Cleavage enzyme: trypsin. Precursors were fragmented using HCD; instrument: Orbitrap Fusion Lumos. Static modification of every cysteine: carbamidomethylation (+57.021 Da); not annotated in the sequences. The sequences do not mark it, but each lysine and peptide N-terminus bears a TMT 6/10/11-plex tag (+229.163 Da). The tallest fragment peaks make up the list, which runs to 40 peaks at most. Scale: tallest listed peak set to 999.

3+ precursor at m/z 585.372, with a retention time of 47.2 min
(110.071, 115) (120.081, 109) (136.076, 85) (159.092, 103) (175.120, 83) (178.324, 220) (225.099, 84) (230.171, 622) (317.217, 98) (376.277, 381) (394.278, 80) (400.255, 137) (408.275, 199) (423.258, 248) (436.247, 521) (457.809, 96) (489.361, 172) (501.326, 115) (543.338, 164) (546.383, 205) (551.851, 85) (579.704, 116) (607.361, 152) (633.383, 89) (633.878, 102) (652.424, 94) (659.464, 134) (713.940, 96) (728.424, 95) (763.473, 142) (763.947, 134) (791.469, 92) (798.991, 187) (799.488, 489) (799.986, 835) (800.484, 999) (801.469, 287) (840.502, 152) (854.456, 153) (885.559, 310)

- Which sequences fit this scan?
    VKEVSTYIK, probability 99%

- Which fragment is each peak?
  {"intact tag": 230.171, "y1": 376.277, "b3^2": 408.275, "y2": 489.361, "b6-17^2": 543.338, "y5": 840.502, "precursor-17^3": 579.704, "b5^2": 501.326, "b4^2": 457.809, "y3": 652.424, "b7^2": 633.383, "b6^2": 551.851, "Y immonium": 136.076}

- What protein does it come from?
  Elongation factor 1-alpha 1 (EEF1A1, P68104), residues 171 to 179 (shared; other genes: 1).

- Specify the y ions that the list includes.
  y1, y2, y3 and y5.

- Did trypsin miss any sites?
  n = 1; after K2.